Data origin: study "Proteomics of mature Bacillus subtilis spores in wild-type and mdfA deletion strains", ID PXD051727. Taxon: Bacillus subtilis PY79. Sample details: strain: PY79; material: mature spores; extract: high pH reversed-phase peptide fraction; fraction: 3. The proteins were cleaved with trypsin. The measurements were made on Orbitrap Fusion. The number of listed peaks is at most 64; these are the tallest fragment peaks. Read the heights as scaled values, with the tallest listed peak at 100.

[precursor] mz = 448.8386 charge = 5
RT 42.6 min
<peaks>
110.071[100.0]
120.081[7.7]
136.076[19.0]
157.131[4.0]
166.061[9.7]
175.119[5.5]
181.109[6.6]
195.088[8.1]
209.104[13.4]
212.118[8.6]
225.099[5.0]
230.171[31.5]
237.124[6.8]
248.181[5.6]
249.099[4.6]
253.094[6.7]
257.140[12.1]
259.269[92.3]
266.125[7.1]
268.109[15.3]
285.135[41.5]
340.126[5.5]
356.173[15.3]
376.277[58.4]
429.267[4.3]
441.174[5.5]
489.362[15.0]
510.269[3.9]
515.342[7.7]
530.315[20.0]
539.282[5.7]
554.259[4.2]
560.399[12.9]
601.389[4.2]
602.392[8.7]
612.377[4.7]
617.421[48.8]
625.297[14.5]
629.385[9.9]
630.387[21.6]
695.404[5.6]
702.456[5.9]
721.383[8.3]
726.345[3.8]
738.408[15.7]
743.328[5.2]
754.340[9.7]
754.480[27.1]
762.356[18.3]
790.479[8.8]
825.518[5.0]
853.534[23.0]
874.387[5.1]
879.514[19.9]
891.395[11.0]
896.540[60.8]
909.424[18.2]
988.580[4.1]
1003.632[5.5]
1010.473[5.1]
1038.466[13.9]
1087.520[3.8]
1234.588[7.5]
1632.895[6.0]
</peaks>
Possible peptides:
#1 FHALTSHDEITYAHGALK[TMT6plex] (very high, 99%)
Mods: a TMT 6/10/11-plex tag on K18
Bonds covered: 11 of 17
From protein: Fumarate hydratase class II (fumC, P07343)
Location: 263-280
Species: Bacillus subtilis
Order taken from the database: F1-H2, L4-D8, I10-T11
Marked peaks: 110.071 Imm-H | 120.081 Imm-F | 136.076 Imm-Y | 181.109 internal HA-CO | 195.088 internal HG | 209.104 internal HA | 225.099 internal SH | 230.171 tag ion | 253.094 internal HD | 257.140 a2+ | 266.125 internal AHG | 285.135 b2+ | 340.126 internal SHD | 356.173 b3+ | 376.277 y1+ | 441.174 internal TSHD | 489.362 y2+ | 560.399 y3+ | 617.421 y4+ | 754.480 y5+ | 825.518 y6+ | 909.424 b8+ | 988.580 y7+ | 1010.473 a9+ | 1038.466 b9+ | 1234.588 b11-H2O+